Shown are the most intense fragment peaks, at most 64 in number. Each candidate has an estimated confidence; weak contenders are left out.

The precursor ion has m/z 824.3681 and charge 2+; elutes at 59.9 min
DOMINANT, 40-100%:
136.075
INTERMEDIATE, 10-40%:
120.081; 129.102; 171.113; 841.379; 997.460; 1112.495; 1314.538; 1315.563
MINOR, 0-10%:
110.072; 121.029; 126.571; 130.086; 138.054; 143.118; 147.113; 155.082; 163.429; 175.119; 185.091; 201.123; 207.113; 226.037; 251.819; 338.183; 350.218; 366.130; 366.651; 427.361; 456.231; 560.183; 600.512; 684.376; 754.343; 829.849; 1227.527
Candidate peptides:
#1 VAYSDDGVSWTEYR (prob. 99%)
Modified residues: none; Monoisotopic mass: 1646.7213 Da; Precursor mass error: +0.2 ppm; Cleavages seen: 9 of 13; Order not shown by the fragments: V1-A2, G7-V8, W10-E12
Fragment assignments: 175.119 -> y1 | 338.183 -> y2 | 754.343 -> y5 | 841.379 -> y6 | 997.460 -> y8 | 1112.495 -> y9 | 1227.527 -> y10 | 1314.538 -> y11 | 171.113 -> b2 | 143.118 -> a2 | 366.130 -> int(YSD) | 136.075 -> immonium Y

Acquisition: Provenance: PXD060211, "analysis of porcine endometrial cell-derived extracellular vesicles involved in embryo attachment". The sample was prepared from Sus scrofa domesticus. Sample conditions: strain: primary endometrial cells; material: extracellular vesicles from cell culture medium; medium: DMEM without fetal bovine serum. The digestion used trypsin. MS/MS acquired on Q Exactive.